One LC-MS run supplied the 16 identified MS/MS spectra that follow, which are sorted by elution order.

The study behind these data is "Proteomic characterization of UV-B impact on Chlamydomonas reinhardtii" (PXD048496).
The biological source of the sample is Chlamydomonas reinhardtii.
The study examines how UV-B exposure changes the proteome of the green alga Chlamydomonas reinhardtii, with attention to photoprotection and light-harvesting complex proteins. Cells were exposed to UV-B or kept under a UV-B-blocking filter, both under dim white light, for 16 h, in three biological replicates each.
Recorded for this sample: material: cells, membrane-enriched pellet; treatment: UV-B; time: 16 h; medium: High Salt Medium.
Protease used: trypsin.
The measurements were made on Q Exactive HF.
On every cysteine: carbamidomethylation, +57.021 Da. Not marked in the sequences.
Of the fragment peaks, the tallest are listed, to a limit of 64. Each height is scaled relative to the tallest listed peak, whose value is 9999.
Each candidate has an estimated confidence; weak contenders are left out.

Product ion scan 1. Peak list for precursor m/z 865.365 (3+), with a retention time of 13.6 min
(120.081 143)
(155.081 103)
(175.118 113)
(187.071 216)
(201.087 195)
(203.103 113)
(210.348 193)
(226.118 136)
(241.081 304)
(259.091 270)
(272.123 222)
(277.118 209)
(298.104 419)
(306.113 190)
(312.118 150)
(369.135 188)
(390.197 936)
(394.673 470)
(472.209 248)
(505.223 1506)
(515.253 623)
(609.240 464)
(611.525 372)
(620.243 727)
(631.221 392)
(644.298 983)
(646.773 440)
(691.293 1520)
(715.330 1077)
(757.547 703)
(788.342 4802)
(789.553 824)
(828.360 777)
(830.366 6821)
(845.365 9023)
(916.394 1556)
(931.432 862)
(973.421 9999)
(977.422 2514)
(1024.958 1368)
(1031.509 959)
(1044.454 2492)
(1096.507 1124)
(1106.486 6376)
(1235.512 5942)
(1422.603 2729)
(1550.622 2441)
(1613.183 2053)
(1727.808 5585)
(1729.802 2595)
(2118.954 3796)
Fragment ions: 390.197 -> y4; 505.223 -> y5 +D; 620.243 -> y6 +D; 691.293 -> y7 +A; 788.342 -> y8 +P; 394.673 -> y8++; 845.365 -> y9 +G; 916.394 -> y10 +A; 973.421 -> y11 +G; 1044.454 -> y12 +A; 515.253 -> b4; 644.298 -> b5 +E; 715.330 -> b6 +A; 830.366 -> b7 +D; 977.422 -> b8 +F; 1106.486 -> b9 +E; 1235.512 -> b10 +E; 646.773 -> b11++ +G; 1550.622 -> b13 +EE; 155.081 -> int(GP); 187.071 -> int(AD); 201.087 -> int(EA); 226.118 -> int(AGP); 241.081 -> int(EE-H2O); 259.091 -> int(EE); 277.118 -> int(FE); 120.081 -> imm. F
Suggested sequence: TRQEEADFEEGEEAGAGPADDGGEK - firm
Calculated mass: 2593.0688 Da
Organism: Chlamydomonas reinhardtii

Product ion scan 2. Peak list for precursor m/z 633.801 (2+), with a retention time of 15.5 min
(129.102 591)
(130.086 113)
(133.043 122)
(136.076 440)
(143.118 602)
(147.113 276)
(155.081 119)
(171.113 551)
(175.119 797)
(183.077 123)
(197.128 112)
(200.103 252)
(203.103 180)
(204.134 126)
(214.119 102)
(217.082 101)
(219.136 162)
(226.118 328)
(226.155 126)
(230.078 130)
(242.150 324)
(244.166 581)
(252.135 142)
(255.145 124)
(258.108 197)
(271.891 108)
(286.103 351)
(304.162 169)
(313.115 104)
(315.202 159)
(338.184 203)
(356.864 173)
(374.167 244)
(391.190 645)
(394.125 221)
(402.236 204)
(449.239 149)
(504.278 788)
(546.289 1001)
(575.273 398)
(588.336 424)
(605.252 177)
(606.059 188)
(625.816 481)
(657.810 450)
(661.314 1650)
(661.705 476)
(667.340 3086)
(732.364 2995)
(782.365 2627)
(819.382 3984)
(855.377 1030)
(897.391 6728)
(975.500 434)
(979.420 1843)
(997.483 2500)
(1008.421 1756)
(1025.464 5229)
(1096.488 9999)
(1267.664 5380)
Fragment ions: 175.119 -> y1 +R; 304.162 -> y2 +E; 391.190 -> y3 +S; 504.278 -> y4 +L; 667.340 -> y5 +Y; 782.365 -> y6 +D; 897.391 -> y7 +D; 1025.464 -> y8 +Q; 1096.488 -> y9 +A; 171.113 -> b2 +AV; 242.150 -> b3 +A; 374.167 -> y3-NH3; 1008.421 -> y8-NH3; 143.118 -> a2; 200.103 -> int(AQ); 217.082 -> int(SE); 394.125 -> int(DDY); 136.076 -> imm. Y
Suggested sequence: AVAQDDYLSER - firm
Calculated mass: 1265.5888 Da
Organism: Chlamydomonas reinhardtii

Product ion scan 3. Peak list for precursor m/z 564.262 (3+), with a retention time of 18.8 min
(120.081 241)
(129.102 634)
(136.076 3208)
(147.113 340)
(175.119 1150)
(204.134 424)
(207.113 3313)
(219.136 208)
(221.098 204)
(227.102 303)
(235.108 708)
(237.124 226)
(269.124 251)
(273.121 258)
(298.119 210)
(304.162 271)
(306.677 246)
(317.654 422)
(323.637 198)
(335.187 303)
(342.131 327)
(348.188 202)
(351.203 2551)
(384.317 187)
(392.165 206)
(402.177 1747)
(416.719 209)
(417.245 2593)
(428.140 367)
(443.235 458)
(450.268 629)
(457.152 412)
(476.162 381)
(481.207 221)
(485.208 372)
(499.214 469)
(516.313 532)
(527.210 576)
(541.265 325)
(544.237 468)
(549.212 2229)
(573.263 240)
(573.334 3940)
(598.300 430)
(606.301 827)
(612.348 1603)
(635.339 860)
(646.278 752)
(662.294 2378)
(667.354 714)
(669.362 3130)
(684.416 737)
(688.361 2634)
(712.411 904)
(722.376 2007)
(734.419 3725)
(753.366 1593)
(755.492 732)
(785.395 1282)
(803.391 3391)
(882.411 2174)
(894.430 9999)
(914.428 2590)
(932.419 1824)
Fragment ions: 175.119 -> y1 +R; 304.162 -> y2 +E; 417.245 -> y3 +L; 516.313 -> y4 +V; 573.334 -> y5 +G; 688.361 -> y6 +D; 803.391 -> y7 +D; 402.177 -> b3 +TYH; 549.212 -> b4 +M(+15.99); 662.294 -> b5 +L; 914.428 -> y8-H2O; 598.300 -> b5-CH4SO; 237.124 -> a2; 342.131 -> int(PED); 136.076 -> imm. Y
Suggested sequence: TYHM(+15.99)LPEDDGVLER - firm
Calculated mass: 1689.7668 Da
Organism: Chlamydomonas reinhardtii

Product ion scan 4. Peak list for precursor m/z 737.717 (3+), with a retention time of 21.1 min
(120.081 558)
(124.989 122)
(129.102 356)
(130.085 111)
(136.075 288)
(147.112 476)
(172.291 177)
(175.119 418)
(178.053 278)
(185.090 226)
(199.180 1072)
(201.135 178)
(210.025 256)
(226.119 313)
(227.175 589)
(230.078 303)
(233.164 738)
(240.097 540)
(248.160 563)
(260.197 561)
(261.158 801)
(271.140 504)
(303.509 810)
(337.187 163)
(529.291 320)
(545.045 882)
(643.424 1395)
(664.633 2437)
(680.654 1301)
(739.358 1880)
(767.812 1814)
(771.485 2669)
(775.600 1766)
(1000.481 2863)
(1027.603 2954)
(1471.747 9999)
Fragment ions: 147.112 -> y1 +K; 260.197 -> y2 +L; 643.424 -> y6; 771.485 -> y7 +Q; 1027.603 -> y9 +QQ; 227.175 -> b2 +II; 529.291 -> b5 +SSQ; 1000.481 -> b9; 129.102 -> y1-H2O; 130.085 -> y1-NH3; 199.180 -> a2; 271.140 -> int(AQA)
Suggested sequence: IISSQNNQDPSQQQAQAILK - good
Calculated mass: 2210.1291 Da
Organism: Chlamydomonas reinhardtii

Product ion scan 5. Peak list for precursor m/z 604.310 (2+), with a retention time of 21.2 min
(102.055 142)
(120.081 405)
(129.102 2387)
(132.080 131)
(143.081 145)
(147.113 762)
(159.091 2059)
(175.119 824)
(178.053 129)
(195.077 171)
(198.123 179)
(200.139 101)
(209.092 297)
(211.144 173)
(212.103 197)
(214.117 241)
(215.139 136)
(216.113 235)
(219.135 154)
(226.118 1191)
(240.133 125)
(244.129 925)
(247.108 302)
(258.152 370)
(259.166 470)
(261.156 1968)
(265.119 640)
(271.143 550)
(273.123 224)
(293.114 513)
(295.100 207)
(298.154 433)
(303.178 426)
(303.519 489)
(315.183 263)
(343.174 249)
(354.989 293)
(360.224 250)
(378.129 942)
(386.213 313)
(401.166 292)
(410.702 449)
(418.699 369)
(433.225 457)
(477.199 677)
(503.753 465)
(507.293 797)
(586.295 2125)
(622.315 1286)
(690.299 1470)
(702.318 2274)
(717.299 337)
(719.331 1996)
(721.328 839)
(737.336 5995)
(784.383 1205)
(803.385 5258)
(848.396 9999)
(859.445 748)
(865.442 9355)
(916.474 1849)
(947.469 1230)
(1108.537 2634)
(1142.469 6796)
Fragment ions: 147.113 -> y1 +K; 261.156 -> y2 +N; 360.224 -> y3 +V; 507.293 -> y4 +F; 622.315 -> y5 +D; 737.336 -> y6 +D; 865.442 -> y7 +K; 433.225 -> y7++; 1108.537 -> y9 +GW; 343.174 -> b3 +VGW; 586.295 -> b5 +KD; 848.396 -> b7 +DF; 947.469 -> b8 +V; 244.129 -> y2-NH3; 719.331 -> y6-H2O; 129.102 -> a2; 315.183 -> a3; 214.117 -> int(VN); 378.129 -> int(DDF); 477.199 -> int(DDFV); 120.081 -> imm. F; 159.091 -> imm. W
Suggested sequence: VGWKDDFVNK - firm
Calculated mass: 1206.6033 Da

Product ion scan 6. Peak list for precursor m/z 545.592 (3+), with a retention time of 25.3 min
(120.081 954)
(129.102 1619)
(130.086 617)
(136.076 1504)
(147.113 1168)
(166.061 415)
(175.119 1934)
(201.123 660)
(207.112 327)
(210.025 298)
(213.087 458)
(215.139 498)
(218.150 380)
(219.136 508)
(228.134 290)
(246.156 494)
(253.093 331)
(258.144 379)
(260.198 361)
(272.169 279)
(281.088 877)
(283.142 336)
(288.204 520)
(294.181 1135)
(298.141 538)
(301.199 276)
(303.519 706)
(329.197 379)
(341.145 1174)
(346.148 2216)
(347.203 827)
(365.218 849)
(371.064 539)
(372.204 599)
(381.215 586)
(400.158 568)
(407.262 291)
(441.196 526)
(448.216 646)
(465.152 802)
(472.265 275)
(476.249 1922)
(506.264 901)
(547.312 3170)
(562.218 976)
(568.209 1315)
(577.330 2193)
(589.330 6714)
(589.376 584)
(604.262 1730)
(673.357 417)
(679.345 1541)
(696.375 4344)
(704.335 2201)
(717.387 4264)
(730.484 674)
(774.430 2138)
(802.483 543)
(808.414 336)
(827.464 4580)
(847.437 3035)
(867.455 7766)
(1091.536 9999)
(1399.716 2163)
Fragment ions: 175.119 -> y1 +R; 246.156 -> y2 +A; 347.203 -> y3 +T; 476.249 -> y4 +E; 589.330 -> y5 +L; 717.387 -> y6 +Q; 562.218 -> b5; 329.197 -> y3-H2O; 207.112 -> a2; 341.145 -> int(PEN); 136.076 -> imm. Y
Suggested sequence: YADDPENLQLETAR - firm
Calculated mass: 1633.7584 Da
Organism: Chlamydomonas reinhardtii

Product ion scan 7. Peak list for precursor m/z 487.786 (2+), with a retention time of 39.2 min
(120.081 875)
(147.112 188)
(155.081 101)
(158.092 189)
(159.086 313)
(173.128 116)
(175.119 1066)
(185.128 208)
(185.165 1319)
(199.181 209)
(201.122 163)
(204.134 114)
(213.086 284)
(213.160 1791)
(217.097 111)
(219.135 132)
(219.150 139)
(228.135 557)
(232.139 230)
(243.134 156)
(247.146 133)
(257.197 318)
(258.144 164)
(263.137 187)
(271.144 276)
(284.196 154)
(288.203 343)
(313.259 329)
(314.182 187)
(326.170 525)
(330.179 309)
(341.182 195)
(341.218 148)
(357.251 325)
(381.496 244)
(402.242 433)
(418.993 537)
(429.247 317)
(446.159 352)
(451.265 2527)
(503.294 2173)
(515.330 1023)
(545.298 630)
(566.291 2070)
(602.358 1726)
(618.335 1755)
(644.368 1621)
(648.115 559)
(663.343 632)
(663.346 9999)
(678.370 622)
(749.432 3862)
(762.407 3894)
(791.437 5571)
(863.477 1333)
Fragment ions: 175.119 -> y1 +R; 451.265 -> y3 +LY; 566.291 -> y4 +D; 663.346 -> y5 +P; 762.407 -> y6 +V; 213.160 -> b2 +VL; 158.092 -> y1-NH3; 429.247 -> y7-H2O++; 185.165 -> a2; 213.086 -> int(PD); 326.170 -> int(PDL)
Suggested sequence: VLVPDLYR - good
Calculated mass: 973.5597 Da
Organism: Chlamydomonas reinhardtii

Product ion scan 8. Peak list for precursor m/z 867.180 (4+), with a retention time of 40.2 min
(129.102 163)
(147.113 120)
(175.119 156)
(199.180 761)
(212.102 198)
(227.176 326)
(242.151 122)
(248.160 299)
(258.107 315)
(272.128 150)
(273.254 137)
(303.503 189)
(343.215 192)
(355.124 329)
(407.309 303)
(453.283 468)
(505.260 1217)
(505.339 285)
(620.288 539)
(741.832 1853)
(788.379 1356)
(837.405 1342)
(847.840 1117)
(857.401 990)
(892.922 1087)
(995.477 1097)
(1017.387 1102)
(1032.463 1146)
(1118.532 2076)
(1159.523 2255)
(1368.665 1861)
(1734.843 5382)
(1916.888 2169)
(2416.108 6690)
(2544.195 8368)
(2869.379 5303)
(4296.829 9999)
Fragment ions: 147.113 -> y1 +K; 248.160 -> y2 +T; 505.260 -> y5 +GAE; 620.288 -> y6 +D; 788.379 -> y8 +PA; 837.405 -> y15++; 1916.888 -> y17 +DQ; 2416.108 -> y22; 2544.195 -> y23 +K; 227.176 -> b2 +IL; 129.102 -> y1-H2O; 892.922 -> y16-NH3++; 199.180 -> a2; 258.107 -> int(GAE); 453.283 -> int(PNLK)
Suggested sequence: ILQENPNLKVDEGVDQLEERTEQPADGAETK - good
Calculated mass: 3464.6907 Da
Organism: Chlamydomonas reinhardtii

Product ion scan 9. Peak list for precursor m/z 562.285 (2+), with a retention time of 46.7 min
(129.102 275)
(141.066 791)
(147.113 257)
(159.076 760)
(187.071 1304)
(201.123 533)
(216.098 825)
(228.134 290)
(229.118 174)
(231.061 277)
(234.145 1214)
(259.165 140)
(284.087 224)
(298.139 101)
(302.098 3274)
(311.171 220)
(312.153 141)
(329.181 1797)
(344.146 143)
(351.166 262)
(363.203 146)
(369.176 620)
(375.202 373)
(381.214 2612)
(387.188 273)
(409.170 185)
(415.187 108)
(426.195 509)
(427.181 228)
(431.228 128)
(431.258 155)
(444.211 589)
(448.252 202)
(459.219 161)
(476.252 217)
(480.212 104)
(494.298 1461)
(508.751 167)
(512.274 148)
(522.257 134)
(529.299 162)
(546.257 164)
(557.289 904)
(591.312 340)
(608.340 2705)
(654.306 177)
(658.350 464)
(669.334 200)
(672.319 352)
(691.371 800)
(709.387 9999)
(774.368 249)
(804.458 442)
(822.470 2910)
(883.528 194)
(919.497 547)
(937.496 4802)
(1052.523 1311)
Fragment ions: 147.113 -> y1 +K; 234.145 -> y2 +S; 381.214 -> y3 +F; 494.298 -> y4 +L; 608.340 -> y5 +N; 709.387 -> y6 +T; 822.470 -> y7 +L; 937.496 -> y8 +D; 1052.523 -> y9 +D; 187.071 -> b2 +AD; 302.098 -> b3 +D; 129.102 -> y1-H2O; 363.203 -> y3-H2O; 591.312 -> y5-NH3; 691.371 -> y6-H2O; 804.458 -> y7-H2O; 284.087 -> b3-H2O; 159.076 -> a2; 201.123 -> int(DL-CO); 216.098 -> int(TN); 228.134 -> int(NL); 229.118 -> int(DL); 231.061 -> int(DD); 311.171 -> int(LTN-H2O); 329.181 -> int(LTN); 344.146 -> int(DDL); 375.202 -> int(NLF); 444.211 -> int(DLTN); 476.252 -> int(TNLF)
Suggested sequence: ADDLTNLFSK - firm
Calculated mass: 1122.5557 Da
Organism: Chlamydomonas reinhardtii

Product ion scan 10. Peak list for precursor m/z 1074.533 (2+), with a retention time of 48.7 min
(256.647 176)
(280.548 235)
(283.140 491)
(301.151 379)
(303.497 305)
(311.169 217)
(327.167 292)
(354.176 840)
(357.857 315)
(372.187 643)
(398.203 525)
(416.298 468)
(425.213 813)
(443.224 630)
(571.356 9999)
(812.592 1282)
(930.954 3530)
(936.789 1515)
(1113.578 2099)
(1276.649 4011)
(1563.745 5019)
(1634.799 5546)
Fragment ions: 571.356 -> y5; 1113.578 -> y10; 1276.649 -> y11 +Y; 1634.799 -> y15; 301.151 -> b4; 372.187 -> b5 +A; 443.224 -> b6 +A; 283.140 -> b4-H2O; 354.176 -> b5-H2O; 425.213 -> b6-H2O
Suggested sequence: AASAAAAAGTEYLNEADPSVLR - good
Calculated mass: 2147.0495 Da

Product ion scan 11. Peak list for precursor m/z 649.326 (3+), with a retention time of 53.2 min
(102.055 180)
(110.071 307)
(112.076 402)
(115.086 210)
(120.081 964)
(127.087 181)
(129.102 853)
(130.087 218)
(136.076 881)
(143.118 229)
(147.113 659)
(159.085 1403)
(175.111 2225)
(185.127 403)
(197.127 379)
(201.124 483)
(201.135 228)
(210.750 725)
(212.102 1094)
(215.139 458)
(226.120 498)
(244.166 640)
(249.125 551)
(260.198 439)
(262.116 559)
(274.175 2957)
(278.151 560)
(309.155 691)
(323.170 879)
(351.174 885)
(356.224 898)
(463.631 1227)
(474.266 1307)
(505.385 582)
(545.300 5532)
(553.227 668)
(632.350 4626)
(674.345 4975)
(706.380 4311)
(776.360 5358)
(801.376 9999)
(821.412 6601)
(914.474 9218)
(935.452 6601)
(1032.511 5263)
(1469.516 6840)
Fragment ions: 474.266 -> y4; 545.300 -> y5 +A; 674.345 -> y6 +E; 821.412 -> y7 +F; 935.452 -> y8 +N; 1032.511 -> y9 +P; 801.376 -> b7; 914.474 -> b8 +L; 226.120 -> b2-NH3; 185.127 -> int(AI); 201.124 -> int(TV); 212.102 -> int(PN); 262.116 -> int(NF); 102.055 -> imm. E; 120.081 -> imm. F
Suggested sequence: KNQDTVDLPNFEAAIDR - good
Calculated mass: 1944.9541 Da
Organism: Chlamydomonas reinhardtii

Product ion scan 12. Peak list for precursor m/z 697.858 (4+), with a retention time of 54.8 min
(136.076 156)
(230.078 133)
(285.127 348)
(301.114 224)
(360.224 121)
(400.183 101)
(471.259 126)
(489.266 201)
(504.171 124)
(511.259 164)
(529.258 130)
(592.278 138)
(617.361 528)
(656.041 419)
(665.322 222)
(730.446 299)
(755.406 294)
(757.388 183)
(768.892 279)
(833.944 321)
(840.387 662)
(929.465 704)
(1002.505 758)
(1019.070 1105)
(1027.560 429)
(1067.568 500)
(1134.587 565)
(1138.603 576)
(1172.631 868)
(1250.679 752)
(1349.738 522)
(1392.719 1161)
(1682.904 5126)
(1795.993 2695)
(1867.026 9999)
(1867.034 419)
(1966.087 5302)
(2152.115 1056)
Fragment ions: 360.224 -> y3 +NVK; 489.266 -> y4 +E; 617.361 -> y5 +K; 730.446 -> y6 +L; 1682.904 -> y15; 1795.993 -> y16 +L; 1867.026 -> y17 +A; 1966.087 -> y18 +V; 656.041 -> y18+++; 1019.070 -> y19++ +A; 471.259 -> y4-H2O; 1067.568 -> y20-NH3++; 230.078 -> int(DN); 301.114 -> int(DNA); 400.183 -> int(DNAV); 511.259 -> int(PARAD); 136.076 -> imm. Y
Suggested sequence: GGSTGYDNAVALPARADAEELLKENVK - good
Calculated mass: 2787.4039 Da

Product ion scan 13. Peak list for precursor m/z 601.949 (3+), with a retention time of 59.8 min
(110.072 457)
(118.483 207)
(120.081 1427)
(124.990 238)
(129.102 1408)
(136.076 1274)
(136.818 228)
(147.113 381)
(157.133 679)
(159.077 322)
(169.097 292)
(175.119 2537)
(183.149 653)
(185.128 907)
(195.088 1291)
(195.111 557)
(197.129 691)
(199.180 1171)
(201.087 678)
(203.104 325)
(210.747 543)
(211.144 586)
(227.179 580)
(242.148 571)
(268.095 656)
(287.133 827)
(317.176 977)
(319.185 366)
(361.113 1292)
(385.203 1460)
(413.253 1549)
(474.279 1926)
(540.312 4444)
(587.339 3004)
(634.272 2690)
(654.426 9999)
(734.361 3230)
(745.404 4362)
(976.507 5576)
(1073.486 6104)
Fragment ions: 175.119 -> y1 +R; 474.279 -> y3 +WL; 745.404 -> y6 +AAE; 185.128 -> b2 +AL; 385.203 -> b4 +AE; 157.133 -> a2
Suggested sequence: ALAECAGDAEAAAEWLR - good
Calculated mass: 1802.8257 Da

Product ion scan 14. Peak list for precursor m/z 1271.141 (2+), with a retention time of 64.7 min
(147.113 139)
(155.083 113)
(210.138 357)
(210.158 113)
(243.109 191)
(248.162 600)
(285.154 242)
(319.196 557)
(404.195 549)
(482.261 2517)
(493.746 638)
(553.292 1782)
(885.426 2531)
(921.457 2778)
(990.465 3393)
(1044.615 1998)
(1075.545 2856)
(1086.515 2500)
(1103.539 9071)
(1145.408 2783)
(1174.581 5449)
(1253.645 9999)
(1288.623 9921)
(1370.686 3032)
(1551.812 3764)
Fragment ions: 147.113 -> y1 +K; 248.162 -> y2 +T; 319.196 -> y3 +A; 482.261 -> y4 +Y; 553.292 -> y5 +A; 1253.645 -> y12; 1551.812 -> y15 +LAN; 155.083 -> b2 +GP; 990.465 -> b9; 1103.539 -> b10 +L; 1174.581 -> b11 +A; 1288.623 -> b12 +N; 921.457 -> b18++; 1086.515 -> b10-NH3; 1075.545 -> a10; 243.109 -> int(QN); 285.154 -> int(AVN); 404.195 -> int(NAFA)
Suggested sequence: GPIQNLDDHLANPTAVNAFAYATK - good
Calculated mass: 2540.2660 Da

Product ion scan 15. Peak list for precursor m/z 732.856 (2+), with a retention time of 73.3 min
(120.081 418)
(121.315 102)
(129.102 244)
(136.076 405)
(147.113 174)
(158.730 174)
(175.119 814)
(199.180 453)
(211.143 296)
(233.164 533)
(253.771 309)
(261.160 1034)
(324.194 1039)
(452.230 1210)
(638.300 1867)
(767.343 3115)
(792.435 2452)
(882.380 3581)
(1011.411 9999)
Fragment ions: 175.119 -> y1 +R; 452.230 -> y3 +YN; 638.300 -> y4 +W; 767.343 -> y5 +E; 882.380 -> y6 +D; 1011.411 -> y7 +E; 324.194 -> b3-NH3; 136.076 -> imm. Y
Suggested sequence: QVLIEDEWYNR - firm
Calculated mass: 1463.7045 Da

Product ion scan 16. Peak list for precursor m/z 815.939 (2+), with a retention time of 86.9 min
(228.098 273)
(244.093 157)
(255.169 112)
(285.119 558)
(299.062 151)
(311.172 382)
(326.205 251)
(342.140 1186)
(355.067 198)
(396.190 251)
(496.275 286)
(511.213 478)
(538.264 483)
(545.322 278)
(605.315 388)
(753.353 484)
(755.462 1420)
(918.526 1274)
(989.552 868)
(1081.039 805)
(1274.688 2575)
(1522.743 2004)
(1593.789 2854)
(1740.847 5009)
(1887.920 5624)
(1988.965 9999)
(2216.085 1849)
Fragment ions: 545.322 -> y5; 755.462 -> y7 +PL; 918.526 -> y8 +Y; 989.552 -> y9 +A; 1274.688 -> y12 +GDL; 244.093 -> b3 +EGG; 396.190 -> b5-H2O; 511.213 -> b6-H2O
Suggested sequence: EGGLGDLAYPLVADLK - good
Calculated mass: 1629.8614 Da